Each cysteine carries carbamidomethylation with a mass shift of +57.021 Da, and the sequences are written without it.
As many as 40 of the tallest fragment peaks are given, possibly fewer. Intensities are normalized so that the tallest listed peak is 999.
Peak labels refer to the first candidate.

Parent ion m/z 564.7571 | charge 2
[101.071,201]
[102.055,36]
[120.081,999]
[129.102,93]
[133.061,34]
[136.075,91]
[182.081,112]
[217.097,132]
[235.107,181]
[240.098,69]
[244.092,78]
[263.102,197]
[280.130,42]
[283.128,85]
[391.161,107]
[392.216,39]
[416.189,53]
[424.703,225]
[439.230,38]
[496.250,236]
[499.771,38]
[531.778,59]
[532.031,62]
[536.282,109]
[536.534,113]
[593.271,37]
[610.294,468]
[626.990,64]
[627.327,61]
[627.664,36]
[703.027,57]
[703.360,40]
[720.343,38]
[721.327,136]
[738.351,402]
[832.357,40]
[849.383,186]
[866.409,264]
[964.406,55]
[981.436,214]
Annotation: 182.08 [y1]; 283.13 [y2]; 439.23 [y3]; 496.25 [y4]; 610.29 [y5]; 738.35 [y6]; 866.41 [y7]; 981.44 [y8]; 263.10 [b2]; 391.16 [b3]; 593.27 [y5-17]; 720.34 [y6-18]; 721.33 [y6-17]; 849.38 [y7-17]; 424.70 [y7-18^2]; 964.41 [y8-17]; 235.11 [a2]; 244.09 [int(DQ)]; 101.07 [immonium Q]; 120.08 [immonium F]; 136.08 [immonium Y]
Top candidate: FDQQNGRTY (99%)
Mods: none
Chemical formula: C48H69N15O17
Calculated mass: 1127.4996 Da
Error: +0.1 ppm
Matched intensity: 79%
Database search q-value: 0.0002
Protein match: Histone H1.10 (H1-10, Q92522)
Species: Homo sapiens
Order not shown by the fragments: none

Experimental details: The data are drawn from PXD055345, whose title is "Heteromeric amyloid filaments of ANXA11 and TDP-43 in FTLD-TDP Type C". Origin (species): Homo sapiens. Recorded for this sample: material: prefrontal cortex, sarkosyl-insoluble filament extract; clinical group: FTLD-TDP type C; extract: sarkosyl-insoluble, chymotrypsin digest; fraction: 1. Protease used: chymotrypsin. Setup: Q Exactive Plus, HCD.